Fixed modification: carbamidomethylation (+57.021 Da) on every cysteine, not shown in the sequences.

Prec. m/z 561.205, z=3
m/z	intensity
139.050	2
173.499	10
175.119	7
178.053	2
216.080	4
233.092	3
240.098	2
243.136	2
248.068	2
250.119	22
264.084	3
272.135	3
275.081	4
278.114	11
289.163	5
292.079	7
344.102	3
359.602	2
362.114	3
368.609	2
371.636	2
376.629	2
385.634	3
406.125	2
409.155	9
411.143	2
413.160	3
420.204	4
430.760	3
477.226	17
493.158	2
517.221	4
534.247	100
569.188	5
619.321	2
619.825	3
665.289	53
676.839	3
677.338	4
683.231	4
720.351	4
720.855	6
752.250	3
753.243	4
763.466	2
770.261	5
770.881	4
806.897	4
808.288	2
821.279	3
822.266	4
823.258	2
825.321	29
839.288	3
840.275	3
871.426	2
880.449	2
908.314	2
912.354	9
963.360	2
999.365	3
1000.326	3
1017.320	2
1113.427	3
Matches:
1. NYMCNSSCMGGMNR: 0.99
Modified residues: only the fixed ones | Molecular formula: C62H100N22O23S5 | Explained intensity: 78% | Cleavages seen: 12 of 13 | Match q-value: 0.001 | Source protein: Cellular tumor antigen p53 (TP53, P04637) | Organism: Homo sapiens
Peak assignments: 175.119 is y(1)+, 250.119 is a(2)+, 264.084 is int(MC-CO), 272.135 is y(2)-NH3+, 275.081 is int(CN), 278.114 is b(2)+, 289.163 is y(2)+, 292.079 is int(MC), 344.102 is int(CNS-H2O), 362.114 is int(CNS), 406.125 is int(MCN), 409.155 is b(3)+, 413.160 is y(7)++, 420.204 is y(3)+, 477.226 is y(4)+, 493.158 is int(MCNS), 517.221 is y(5)-NH3+, 534.247 is y(5)+, 569.188 is b(4)+, 665.289 is y(6)+, 683.231 is b(5)+, 752.250 is b(6)-H2O+, 753.243 is b(6)-NH3+, 770.261 is b(6)+, 808.288 is y(7)-NH3+, 825.321 is y(7)+, 839.288 is b(7)-H2O+, 840.275 is b(7)-NH3+, 912.354 is y(8)+, 1017.320 is b(8)+, 1113.427 is y(10)+

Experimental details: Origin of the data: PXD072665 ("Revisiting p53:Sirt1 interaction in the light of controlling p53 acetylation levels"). The sample was taken from Homo sapiens. Experimental condition: material: recombinant acetylated p53 with Sirt1; genotype: p53 wild type (tetrameric), acetylated by p300; treatment: Sirt1 deacetylation with NAD+; time: 0 min after Sirt1 addition; extract: ArgC digest. Fragmentation: HCD.